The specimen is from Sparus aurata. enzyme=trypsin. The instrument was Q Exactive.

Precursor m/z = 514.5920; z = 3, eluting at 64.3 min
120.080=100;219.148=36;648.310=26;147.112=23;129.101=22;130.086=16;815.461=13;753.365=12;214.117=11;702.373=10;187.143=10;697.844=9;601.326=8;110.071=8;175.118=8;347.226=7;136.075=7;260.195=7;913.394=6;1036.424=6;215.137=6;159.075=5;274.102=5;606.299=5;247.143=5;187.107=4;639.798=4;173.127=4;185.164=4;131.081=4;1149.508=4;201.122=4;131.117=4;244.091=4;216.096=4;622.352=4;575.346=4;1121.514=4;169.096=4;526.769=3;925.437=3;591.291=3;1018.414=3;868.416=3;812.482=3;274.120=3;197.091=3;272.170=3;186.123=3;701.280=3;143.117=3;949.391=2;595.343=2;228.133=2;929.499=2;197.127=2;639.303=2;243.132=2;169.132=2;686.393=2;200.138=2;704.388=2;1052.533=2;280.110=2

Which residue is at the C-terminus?
Lysine, written K.

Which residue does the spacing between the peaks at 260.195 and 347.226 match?
gap=87.031; residue=serine (S); residue mass=87.032

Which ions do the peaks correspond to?
147.112 -> y1 +K | 260.195 -> y2 +L | 347.226 -> y3 +S | 595.343 -> y5 +TF | 1052.533 -> y9 | 526.769 -> y9^2 | 591.291 -> y10^2 +E | 648.310 -> y11^2 +N | 697.844 -> y12^2 +V | 247.143 -> b2 +FV | 129.101 -> y1-H2O | 130.086 -> y1-NH3 | 639.303 -> y11-H2O^2 | 639.798 -> y11-NH3^2 | 219.148 -> a2 | 173.127 -> int. SL-CO | 186.123 -> int. VN-CO | 201.122 -> int. SL | 214.117 -> int. VN | 216.096 -> int. NE-CO | 244.091 -> int. NE | 120.080 -> imm F

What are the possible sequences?
FVNEADRDTFSLK
Confidence: almost certain

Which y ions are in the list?
y1, y2, y3, y5, y9, y10, y11 and y12.